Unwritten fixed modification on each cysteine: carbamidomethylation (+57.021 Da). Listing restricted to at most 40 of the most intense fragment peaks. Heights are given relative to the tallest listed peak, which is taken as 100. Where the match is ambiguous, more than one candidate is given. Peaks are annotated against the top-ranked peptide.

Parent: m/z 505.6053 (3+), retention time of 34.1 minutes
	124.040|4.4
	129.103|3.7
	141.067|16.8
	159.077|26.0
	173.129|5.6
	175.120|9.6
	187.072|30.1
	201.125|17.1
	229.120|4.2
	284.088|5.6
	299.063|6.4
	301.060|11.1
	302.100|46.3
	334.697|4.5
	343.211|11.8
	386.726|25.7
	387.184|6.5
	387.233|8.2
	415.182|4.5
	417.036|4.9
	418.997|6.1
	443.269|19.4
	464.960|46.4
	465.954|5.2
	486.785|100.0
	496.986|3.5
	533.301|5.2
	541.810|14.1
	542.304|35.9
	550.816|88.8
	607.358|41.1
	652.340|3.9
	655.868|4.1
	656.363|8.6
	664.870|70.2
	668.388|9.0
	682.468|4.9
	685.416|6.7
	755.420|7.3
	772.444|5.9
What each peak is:
486.785	y9^2
550.816	y10^2
664.870	y12^2
302.100	b3
607.358	y11^2
542.304	y10-NH3^2
187.072	b2
159.077	a2
386.726	y7^2
443.269	y8^2
201.125	int. SI
541.810	y10-H2O^2
343.211	y6^2
175.120	y1
668.388	y6-NH3
656.363	y12-NH3^2
755.420	y7-NH3
685.416	y6
772.444	y7
284.088	b3-H2O
173.129	int. SI-CO
415.182	b4
334.697	y6-NH3^2
229.120	int. DL
655.868	y12-H2O^2
ID: GEDLQSISPGSRLR - 99%
Chemical formula: C62H107N21O23 | Theoretical neutral mass: 1513.7849 Da | Intensity explained: 81% | Protein: TNF receptor-associated factor 1 (TRAF1, Q13077) | Species: Homo sapiens | Precursor neutral mass: 1513.794 Da | Order taken from the database: G1-E2, P9-L13

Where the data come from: organism=Homo sapiens. Peptides were produced with trypsin as the protease. Fragmentation mode: HCD.